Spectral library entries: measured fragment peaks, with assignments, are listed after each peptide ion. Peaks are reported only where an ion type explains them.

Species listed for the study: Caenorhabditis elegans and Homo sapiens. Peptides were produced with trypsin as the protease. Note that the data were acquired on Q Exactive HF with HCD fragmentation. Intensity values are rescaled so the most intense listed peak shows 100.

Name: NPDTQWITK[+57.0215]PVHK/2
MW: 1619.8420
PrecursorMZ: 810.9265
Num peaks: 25
129.102 54 y_1-18
130.085 22 y_1-17
147.112 28 y_1
184.108 13 a_2
195.076 26 b_2-17
212.103 54 b_2
266.160 28 y_2-18
284.170 43 y_2
309.118 16 b_3-18
310.101 23 b_3-17
410.162 17 b_4-18
411.149 20 b_4-17
428.176 25 b_4
442.191 20 int PDTQ
462.278 21 y_4-18
480.292 100 y_4
539.214 20 b_5-17
556.239 23 b_5
665.404 19 y_5
742.316 18 b_6
766.459 70 y_6
879.539 65 y_7
1065.625 52 y_8
1193.667 19 y_9
1294.746 20 y_10
Confidence: 0.90